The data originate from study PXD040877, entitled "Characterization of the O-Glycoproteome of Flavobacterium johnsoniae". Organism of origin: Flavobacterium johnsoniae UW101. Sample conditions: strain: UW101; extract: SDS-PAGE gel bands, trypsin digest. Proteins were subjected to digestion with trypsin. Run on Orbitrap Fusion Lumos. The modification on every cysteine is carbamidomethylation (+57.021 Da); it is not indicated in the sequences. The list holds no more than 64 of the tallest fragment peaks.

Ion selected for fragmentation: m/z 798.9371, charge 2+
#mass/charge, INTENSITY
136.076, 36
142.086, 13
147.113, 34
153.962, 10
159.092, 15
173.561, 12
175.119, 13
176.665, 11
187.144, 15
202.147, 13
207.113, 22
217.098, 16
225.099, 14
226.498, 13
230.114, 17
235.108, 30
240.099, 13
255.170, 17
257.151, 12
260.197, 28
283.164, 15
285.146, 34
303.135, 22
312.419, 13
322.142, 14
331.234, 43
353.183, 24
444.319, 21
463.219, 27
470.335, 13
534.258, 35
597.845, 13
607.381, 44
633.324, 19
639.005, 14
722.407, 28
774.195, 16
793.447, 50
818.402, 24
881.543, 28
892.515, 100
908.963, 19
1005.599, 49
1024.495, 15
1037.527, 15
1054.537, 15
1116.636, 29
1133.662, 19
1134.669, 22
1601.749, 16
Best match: FSTQQIVADYLALK
Estimated confidence: firm, 99%
Elemental formula: C74H117N17O22
Theoretical neutral mass: 1595.8559 Da
Mass error: +2.3 ppm
Bonds covered: 11 of 13
Source protein: DUF3347 domain-containing protein (Fjoh_3067, A5FFC9)
Residues: 29-42
Protein's organism: Flavobacterium johnsoniae
Neutral mass: 1595.860 Da
Fragment matches: immonium Y 136.08, y1 147.11, a2 207.11, b2-H2O 217.10, internal TQ 230.11, b2 235.11, y2 260.20, y3 331.23, y4 444.32, internal ADYL 463.22, y5 607.38, y6 722.41, y7 793.45, y8 892.52, y9 1005.60, y10-NH3 1116.64, y10 1133.66, y10 isotope 1134.67